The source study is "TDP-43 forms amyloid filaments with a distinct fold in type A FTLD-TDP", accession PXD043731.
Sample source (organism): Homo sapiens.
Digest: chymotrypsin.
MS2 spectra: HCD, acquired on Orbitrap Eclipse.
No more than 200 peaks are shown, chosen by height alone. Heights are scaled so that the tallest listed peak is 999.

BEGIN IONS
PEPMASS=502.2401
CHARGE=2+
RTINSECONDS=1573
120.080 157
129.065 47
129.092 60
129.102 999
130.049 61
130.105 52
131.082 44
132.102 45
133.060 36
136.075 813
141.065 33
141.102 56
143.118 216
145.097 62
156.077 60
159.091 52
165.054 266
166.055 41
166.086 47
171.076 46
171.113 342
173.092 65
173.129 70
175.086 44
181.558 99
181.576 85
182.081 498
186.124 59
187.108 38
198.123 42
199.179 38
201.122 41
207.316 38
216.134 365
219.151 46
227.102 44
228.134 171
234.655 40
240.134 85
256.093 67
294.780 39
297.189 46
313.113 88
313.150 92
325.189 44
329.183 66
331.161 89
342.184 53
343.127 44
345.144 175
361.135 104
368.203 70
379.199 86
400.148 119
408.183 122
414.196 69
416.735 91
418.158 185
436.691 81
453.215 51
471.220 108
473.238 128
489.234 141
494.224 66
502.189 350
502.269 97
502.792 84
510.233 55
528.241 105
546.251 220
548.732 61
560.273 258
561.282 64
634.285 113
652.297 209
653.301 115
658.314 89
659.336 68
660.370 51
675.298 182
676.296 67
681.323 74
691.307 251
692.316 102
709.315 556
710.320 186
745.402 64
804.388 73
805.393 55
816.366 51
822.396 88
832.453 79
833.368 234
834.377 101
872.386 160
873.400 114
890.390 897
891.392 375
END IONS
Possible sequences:
* LGGTDSKYY: very strong, 99%
Formula: C45H66N10O16; Theoretical neutral mass: 1002.4658 Da; Precursor error: -0.2 ppm; Bonds covered: 8 of 8; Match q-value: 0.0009; Measured neutral mass: 1002.466 Da; Order not shown by the fragments: none
Assigned peaks: imm(Y) at 136.075 | a2 at 143.118 | b2 at 171.113 | y1 at 182.081 | b3 at 228.134 | int. DSK-18 at 313.150 | b4 at 329.183 | int. DSK at 331.161 | y2 at 345.144 | int. GTDS at 361.135 | int. SKY at 379.199 | y7-18^2 at 408.183 | y8-18^2 at 436.691 | y3 at 473.238 | int. DSKY at 494.224 | y4 at 560.273 | b7 at 659.336 | y5 at 675.298 | y5 13C at 676.296 | b8-18 at 804.388 | b8-18 13C at 805.393 | b8 at 822.396 | y7 at 833.368 | y7 13C at 834.377 | y8-18 at 872.386 | y8 at 890.390 | y8 13C at 891.392